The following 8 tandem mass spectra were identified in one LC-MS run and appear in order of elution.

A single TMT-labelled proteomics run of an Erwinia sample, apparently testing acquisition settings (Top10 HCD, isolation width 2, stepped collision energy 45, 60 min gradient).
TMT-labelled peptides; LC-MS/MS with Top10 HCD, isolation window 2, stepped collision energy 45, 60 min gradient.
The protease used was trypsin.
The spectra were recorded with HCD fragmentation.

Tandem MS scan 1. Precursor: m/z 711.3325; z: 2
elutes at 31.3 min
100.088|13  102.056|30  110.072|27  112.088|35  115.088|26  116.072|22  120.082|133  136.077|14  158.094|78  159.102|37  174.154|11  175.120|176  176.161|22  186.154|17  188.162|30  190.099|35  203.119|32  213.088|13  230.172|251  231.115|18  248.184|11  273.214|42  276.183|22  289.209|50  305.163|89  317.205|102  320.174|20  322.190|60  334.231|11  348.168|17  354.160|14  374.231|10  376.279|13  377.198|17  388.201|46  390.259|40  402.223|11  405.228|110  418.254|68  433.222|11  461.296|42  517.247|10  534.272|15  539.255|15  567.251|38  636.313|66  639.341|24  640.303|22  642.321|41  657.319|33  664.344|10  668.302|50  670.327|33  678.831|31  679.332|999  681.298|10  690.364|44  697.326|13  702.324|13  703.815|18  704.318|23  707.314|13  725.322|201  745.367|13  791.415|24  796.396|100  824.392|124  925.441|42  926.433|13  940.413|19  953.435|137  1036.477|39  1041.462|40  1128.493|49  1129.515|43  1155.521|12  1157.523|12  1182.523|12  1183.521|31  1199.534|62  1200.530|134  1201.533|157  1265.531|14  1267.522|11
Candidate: [+229.1629]-STC[+45.9877]TGVEM[+15.9949]FR (90%)
Annotation:
m/z 679.332: y5-18
m/z 230.172: tag ion
m/z 725.322: b5
m/z 175.120: y1
m/z 953.435: b7
m/z 120.082: imm F
m/z 824.392: b6
m/z 405.228: y3-64
m/z 317.205: b1
m/z 796.396: a6
m/z 305.163: y2-17
m/z 158.094: y1-17
m/z 418.254: b2
m/z 322.190: y2
m/z 289.209: a1
m/z 668.302: b4
m/z 690.364: y6-64
m/z 925.441: a7
m/z 1041.462: y9-64
m/z 390.259: a2
m/z 1036.477: b8-64
m/z 567.251: b3
m/z 112.088: imm R-17
m/z 102.056: imm E
m/z 791.415: y7-64
m/z 640.303: a4
m/z 940.413: y8-64
m/z 539.255: a3
m/z 534.272: y4-64
m/z 707.314: b5-18
m/z 702.324: precursor-18^2
m/z 697.326: a5

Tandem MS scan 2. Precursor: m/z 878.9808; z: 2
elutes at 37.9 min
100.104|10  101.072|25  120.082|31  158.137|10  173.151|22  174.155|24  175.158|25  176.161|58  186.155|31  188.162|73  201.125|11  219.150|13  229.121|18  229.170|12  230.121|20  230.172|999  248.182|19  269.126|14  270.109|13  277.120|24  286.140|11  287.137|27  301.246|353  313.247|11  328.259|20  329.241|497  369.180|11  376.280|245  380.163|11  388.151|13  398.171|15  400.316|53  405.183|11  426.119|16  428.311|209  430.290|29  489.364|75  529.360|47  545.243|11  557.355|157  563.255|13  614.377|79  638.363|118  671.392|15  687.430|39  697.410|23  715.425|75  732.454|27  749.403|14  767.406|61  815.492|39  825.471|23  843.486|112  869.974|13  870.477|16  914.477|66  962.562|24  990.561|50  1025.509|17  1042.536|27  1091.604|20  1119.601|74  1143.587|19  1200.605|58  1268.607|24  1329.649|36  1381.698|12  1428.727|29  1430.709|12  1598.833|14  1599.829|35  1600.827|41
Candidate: [+229.1629]-VVEGTQFEC[+45.9877]LK[+229.1629] (90%)
Annotation:
m/z 230.172: tag ion
m/z 329.241: b1
m/z 301.246: a1
m/z 376.280: y1
m/z 428.311: b2
m/z 557.355: b3
m/z 638.363: y3
m/z 843.486: b6
m/z 614.377: b4
m/z 715.425: b5
m/z 489.364: y2
m/z 1119.601: b8
m/z 914.477: y5
m/z 767.406: y4
m/z 1200.605: y8
m/z 400.316: a2
m/z 990.561: b7
m/z 529.360: a3
m/z 687.430: a5
m/z 815.492: a6
m/z 1329.649: y9
m/z 120.082: imm F
m/z 1428.727: y10
m/z 287.137: internal-GTQ
m/z 1042.536: y6
m/z 101.072: imm Q
m/z 962.562: a7
m/z 1268.607: b9
m/z 277.120: internal-FE
m/z 825.471: b6-18
m/z 697.410: b5-18
m/z 1091.604: a8
m/z 1143.587: y7
m/z 229.121: internal-VE
m/z 1025.509: y6-17
m/z 870.477: precursor-18^2 M+1
m/z 426.119: internal-FEC[+45.9877]
m/z 269.126: internal-GTQ-18
m/z 749.403: y4-18
m/z 869.974: precursor-18^2
m/z 201.125: internal-VE-28
m/z 405.183: internal-QFE

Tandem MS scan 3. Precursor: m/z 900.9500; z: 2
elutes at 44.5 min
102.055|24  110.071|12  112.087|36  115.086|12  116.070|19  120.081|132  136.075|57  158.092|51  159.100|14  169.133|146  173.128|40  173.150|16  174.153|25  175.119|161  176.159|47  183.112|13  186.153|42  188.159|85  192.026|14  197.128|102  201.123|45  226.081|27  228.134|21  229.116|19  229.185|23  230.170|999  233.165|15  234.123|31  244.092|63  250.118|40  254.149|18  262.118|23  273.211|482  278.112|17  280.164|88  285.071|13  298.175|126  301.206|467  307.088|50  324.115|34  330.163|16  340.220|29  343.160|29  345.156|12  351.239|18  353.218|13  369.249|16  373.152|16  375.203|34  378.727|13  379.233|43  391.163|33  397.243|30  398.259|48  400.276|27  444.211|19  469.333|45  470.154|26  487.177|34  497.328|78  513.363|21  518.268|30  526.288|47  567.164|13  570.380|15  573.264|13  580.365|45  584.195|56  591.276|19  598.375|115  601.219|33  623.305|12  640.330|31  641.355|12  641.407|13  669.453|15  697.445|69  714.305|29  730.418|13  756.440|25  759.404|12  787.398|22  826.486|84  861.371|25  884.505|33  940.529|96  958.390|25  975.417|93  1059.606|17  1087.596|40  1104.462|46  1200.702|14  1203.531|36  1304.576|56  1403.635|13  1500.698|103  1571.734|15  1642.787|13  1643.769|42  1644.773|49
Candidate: [+229.1629]-APVTVENFLNYC[+45.9877]R (90%)
Annotation:
m/z 230.170: tag ion
m/z 273.211: a1
m/z 301.206: b1
m/z 175.119: y1
m/z 169.133: internal-PV-28
m/z 120.081: imm F
m/z 298.175: internal-PVT
m/z 598.375: b4
m/z 1500.698: y12
m/z 197.128: internal-PV
m/z 940.529: b7
m/z 975.417: y7
m/z 280.164: internal-PVT-18
m/z 826.486: b6
m/z 497.328: b3
m/z 697.445: b5
m/z 244.092: internal-EN
m/z 136.075: imm Y
m/z 584.195: y4-17
m/z 1304.576: y10
m/z 158.092: y1-17
m/z 307.088: y2-17
m/z 398.259: b2
m/z 526.288: internal-PVTVE
m/z 1104.462: y8
m/z 580.365: b4-18
m/z 469.333: a3
m/z 201.123: internal-VT
m/z 250.118: internal-NY-28
m/z 173.128: internal-VT-28
m/z 1087.596: b8
m/z 1203.531: y9
m/z 112.087: imm R-17
m/z 375.203: internal-NFL
m/z 324.115: y2
m/z 487.177: y3
m/z 601.219: y4
m/z 391.163: internal-ENF
m/z 234.123: internal-NF-28
m/z 640.330: internal-PVTVEN
m/z 397.243: internal-PVTV
m/z 343.160: internal-VEN
m/z 714.305: y5
m/z 226.081: internal-EN-18
m/z 470.154: y3-17
m/z 958.390: y7-17
m/z 861.371: y6
m/z 102.055: imm E
m/z 262.118: internal-NF
m/z 228.134: internal-LN
m/z 229.116: internal-VE
m/z 444.211: internal-TVEN
m/z 278.112: internal-NY
m/z 1059.606: a8
m/z 373.152: internal-ENF-18
m/z 330.163: internal-TVE
m/z 669.453: a5
m/z 570.380: a4
m/z 1403.635: y11
m/z 183.112: internal-VT-18
Looks chimeric with: (tmt)-VALQDAGLSVSEIQDVILVGGQTR (3+), giving b2 400.276, y5 518.268, y7 730.418, b5 756.440, b7 884.505

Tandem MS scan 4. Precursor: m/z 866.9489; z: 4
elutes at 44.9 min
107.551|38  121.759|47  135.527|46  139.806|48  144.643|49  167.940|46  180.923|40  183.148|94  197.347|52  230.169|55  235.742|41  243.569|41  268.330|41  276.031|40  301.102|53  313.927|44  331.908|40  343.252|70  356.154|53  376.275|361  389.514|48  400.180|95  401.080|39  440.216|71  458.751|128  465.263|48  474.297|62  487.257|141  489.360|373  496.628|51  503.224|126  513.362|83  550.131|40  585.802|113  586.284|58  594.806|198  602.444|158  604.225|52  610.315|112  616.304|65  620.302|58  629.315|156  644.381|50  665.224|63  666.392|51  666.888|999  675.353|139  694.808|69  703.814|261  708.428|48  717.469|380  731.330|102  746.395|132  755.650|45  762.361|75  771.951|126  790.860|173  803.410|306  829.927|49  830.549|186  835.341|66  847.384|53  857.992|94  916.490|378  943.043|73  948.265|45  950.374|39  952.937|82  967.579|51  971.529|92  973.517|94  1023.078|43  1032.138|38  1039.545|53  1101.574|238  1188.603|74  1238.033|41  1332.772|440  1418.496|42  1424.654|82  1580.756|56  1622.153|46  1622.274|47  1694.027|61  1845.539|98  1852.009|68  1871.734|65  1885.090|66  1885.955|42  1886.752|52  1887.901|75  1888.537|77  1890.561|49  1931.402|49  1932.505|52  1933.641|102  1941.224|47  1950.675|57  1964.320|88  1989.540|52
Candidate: [+229.1629]-QTTDAGLGQSSC[+45.9877]VGIGGDPIPGSNFIDILK[+229.1629] (90%)
Annotation:
m/z 666.888: y10^2
m/z 1332.772: y10
m/z 717.469: y4
m/z 916.490: b7
m/z 489.360: y2
m/z 376.275: y1
m/z 803.410: b6
m/z 1101.574: b9
m/z 830.549: y5
m/z 602.444: y3
m/z 675.353: b4
m/z 746.395: b5
m/z 771.951: y12^2
m/z 503.224: internal-PGSNF
m/z 857.992: y14^2
m/z 973.517: b8
m/z 971.529: y17^2
m/z 1424.654: b12
m/z 1188.603: b10
m/z 943.043: y16^2
m/z 1885.090: y16
m/z 1580.756: b14
m/z 230.169: tag ion
m/z 356.154: internal-PGSN

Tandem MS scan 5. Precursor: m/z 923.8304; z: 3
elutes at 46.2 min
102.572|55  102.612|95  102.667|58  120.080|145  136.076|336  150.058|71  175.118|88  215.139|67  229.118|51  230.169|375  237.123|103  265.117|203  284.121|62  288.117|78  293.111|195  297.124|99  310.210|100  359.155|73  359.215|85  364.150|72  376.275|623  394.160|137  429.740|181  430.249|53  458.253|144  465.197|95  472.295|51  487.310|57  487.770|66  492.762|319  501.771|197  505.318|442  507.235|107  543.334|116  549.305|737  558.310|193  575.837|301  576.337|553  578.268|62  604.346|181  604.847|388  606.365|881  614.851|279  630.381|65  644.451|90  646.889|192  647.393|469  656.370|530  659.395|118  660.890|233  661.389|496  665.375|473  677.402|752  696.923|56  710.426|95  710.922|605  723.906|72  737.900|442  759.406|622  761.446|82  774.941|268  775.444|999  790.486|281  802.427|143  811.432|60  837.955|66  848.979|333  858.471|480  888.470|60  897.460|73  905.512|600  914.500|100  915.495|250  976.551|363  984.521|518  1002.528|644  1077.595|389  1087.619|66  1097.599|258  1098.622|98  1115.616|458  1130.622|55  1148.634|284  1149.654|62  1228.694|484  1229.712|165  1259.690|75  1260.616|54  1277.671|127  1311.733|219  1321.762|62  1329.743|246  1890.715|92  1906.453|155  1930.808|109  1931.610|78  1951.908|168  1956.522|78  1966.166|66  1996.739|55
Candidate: (tmt)-ELASEVGSLLTYEATADLATEK(tmt) (90%)
Annotation:
m/z 606.365: y3
m/z 677.402: y4
m/z 1002.528: b8
m/z 376.275: y1
m/z 759.406: b5
m/z 905.512: y6
m/z 984.521: b8-18
m/z 1228.694: b10
m/z 858.471: b6
m/z 1115.616: b9
m/z 505.318: y2
m/z 1077.595: y8
m/z 230.169: tag ion
m/z 976.551: y7
m/z 136.076: imm Y
m/z 1148.634: y9
m/z 790.486: y5
m/z 1097.599: b9-18
m/z 915.495: b7
m/z 1329.743: b11
m/z 1311.733: b11-18
m/z 265.117: internal-TY
m/z 293.111: internal-YE
m/z 394.160: internal-TYE
m/z 1277.671: y10
m/z 659.395: y4-18
m/z 543.334: b3
m/z 237.123: internal-TY-28
m/z 465.197: internal-TYEA
m/z 359.215: b1
m/z 288.117: internal-ASE
m/z 359.155: internal-ATAD
m/z 364.150: internal-YEA
m/z 215.139: internal-LT
m/z 1087.619: a9
m/z 487.310: y2-18
m/z 1130.622: y9-18
m/z 229.118: internal-EV
m/z 472.295: b2

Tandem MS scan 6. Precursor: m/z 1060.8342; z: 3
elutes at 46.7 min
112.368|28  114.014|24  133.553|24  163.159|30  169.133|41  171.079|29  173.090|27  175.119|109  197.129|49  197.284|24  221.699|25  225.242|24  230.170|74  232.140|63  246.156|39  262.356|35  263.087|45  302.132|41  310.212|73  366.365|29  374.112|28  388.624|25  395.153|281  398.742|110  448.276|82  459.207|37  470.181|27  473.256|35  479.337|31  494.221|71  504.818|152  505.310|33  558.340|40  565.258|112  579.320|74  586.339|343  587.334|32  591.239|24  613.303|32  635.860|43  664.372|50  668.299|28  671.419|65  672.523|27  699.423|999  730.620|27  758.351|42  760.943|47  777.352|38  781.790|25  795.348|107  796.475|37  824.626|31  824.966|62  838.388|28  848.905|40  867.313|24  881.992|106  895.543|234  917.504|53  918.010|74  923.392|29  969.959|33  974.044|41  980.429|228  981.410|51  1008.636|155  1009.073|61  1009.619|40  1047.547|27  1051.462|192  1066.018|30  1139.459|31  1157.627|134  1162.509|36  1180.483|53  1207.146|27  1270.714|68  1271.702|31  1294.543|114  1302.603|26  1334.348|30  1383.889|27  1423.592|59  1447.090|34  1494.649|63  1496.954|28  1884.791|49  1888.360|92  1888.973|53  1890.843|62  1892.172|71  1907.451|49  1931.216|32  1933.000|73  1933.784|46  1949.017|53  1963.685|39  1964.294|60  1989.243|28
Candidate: [+229.1629]-DAGLIPVLC[+45.9877]IGETEAENEAGQTEAVC[+45.9877]AR (90%)
Annotation:
m/z 699.423: b5
m/z 586.339: b4
m/z 395.153: y3
m/z 895.543: b7
m/z 980.429: y9
m/z 1051.462: y10
m/z 1008.636: b8
m/z 1157.627: b9
m/z 1294.543: y12
m/z 565.258: y5
m/z 175.119: y1
m/z 795.348: y7
m/z 230.170: tag ion
m/z 310.212: internal-IPV
m/z 494.221: y4
m/z 1270.714: b10
m/z 1423.592: y13
m/z 197.129: internal-PV
m/z 263.087: internal-LC[+45.9877]
m/z 169.133: internal-PV-28
m/z 302.132: internal-TEA
m/z 558.340: a4
m/z 246.156: y2
m/z 459.207: internal-PVLC[+45.9877]
m/z 796.475: b6
m/z 473.256: b3

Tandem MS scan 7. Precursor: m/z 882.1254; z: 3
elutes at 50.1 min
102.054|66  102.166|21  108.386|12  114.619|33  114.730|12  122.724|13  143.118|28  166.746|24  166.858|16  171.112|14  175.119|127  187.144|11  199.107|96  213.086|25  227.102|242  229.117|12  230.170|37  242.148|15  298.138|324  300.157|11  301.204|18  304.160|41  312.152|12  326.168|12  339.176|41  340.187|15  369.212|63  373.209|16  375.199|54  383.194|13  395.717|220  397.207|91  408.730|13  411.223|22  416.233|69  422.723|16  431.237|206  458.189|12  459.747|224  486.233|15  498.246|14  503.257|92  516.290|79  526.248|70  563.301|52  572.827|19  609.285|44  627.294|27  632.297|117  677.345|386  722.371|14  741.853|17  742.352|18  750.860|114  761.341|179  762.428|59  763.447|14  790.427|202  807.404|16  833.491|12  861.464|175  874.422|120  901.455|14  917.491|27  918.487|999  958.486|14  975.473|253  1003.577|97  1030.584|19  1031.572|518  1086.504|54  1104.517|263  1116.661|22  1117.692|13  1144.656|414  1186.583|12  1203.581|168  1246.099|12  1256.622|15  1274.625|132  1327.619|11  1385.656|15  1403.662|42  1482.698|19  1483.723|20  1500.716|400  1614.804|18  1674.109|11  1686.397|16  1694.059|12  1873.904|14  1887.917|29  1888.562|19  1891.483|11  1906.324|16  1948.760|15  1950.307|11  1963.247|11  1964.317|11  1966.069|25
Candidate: (tmt)-ADFNLAGLLPEAVETIEEQAER (90%)
Annotation:
m/z 918.487: b7
m/z 1031.572: b8
m/z 1144.656: b9
m/z 1500.716: y13
m/z 677.345: b4
m/z 298.138: internal-PEA
m/z 1104.517: y9
m/z 975.473: y8
m/z 227.102: internal-PE
m/z 790.427: b5
m/z 761.341: y6
m/z 861.464: b6
m/z 1203.581: y10
m/z 1274.625: y11
m/z 175.119: y1
m/z 874.422: y7
m/z 632.297: y5
m/z 750.860: y13^2
m/z 1003.577: a8
m/z 199.107: internal-PE-28
m/z 503.257: y4
m/z 397.207: internal-PEAV
m/z 526.248: internal-PEAVE
m/z 416.233: b2
m/z 102.054: imm E
m/z 375.199: y3
m/z 1086.504: y9-18
m/z 563.301: b3
m/z 1403.662: y12
m/z 304.160: y2
m/z 230.170: tag ion
m/z 143.118: internal-GL-28
m/z 627.294: internal-PEAVET
m/z 1116.661: a9
m/z 411.223: internal-LPEA
m/z 1482.698: y13-18
m/z 742.352: y13-17^2
m/z 301.204: b1
m/z 741.853: y13-18^2
m/z 807.404: y14^2
m/z 340.187: internal-LPE
m/z 486.233: y4-17
m/z 1385.656: y12-18
m/z 242.148: internal-LAG
m/z 171.112: internal-GL
m/z 901.455: b7-17
m/z 458.189: internal-EEQA
m/z 229.117: internal-VE
m/z 300.157: internal-EAV

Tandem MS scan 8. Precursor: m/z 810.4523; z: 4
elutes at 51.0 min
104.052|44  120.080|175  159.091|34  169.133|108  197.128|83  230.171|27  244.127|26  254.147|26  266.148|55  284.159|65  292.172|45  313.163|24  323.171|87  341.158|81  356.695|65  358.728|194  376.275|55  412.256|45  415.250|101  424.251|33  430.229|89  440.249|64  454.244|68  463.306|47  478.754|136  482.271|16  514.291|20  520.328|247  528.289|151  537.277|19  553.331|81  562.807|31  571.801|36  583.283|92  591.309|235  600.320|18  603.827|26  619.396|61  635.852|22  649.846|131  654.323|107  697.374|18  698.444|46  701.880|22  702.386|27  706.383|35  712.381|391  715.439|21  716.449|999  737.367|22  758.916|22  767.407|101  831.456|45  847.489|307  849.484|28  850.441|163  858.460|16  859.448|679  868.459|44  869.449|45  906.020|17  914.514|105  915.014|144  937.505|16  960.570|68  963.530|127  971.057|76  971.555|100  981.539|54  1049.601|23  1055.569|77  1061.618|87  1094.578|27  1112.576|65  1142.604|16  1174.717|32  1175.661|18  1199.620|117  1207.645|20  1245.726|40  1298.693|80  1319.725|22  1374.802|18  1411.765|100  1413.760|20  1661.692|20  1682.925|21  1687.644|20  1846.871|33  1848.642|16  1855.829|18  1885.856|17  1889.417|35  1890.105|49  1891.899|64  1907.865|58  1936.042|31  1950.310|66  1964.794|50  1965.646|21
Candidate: (tmt)-GQPAEFPVSGVIPGWIEALTLMPVGSK(tmt) (90%)
Annotation:
m/z 716.449: y5
m/z 859.448: b6
m/z 712.381: b5
m/z 847.489: y6
m/z 520.328: y3
m/z 358.728: y5^2
m/z 120.080: imm F
m/z 915.014: y15^2 M+1
m/z 1199.620: b10
m/z 169.133: internal-PV-28
m/z 654.323: internal-PGWIEA
m/z 914.514: y15^2
m/z 415.250: b2
m/z 971.555: y16^2 M+1
m/z 1411.765: b12
m/z 583.283: internal-PGWIE
m/z 1061.618: y8
m/z 197.128: internal-PV
m/z 553.331: internal-PVSGVI
m/z 341.158: internal-PGW
m/z 1298.693: b11
m/z 1055.569: b8
m/z 971.057: y16^2
m/z 454.244: internal-IPGW
m/z 960.570: y7
m/z 284.159: internal-PVS
m/z 440.249: internal-PVSGV
m/z 619.396: y4
m/z 266.148: internal-PVS-18
m/z 376.275: y1
m/z 463.306: y2
m/z 698.444: y5-18
m/z 831.456: a6
m/z 104.052: imm M
m/z 159.091: imm W
m/z 424.251: y6^2
m/z 230.171: tag ion
m/z 254.147: internal-PVG
m/z 244.127: internal-VSG
m/z 1319.725: y23-18^2
m/z 1142.604: b9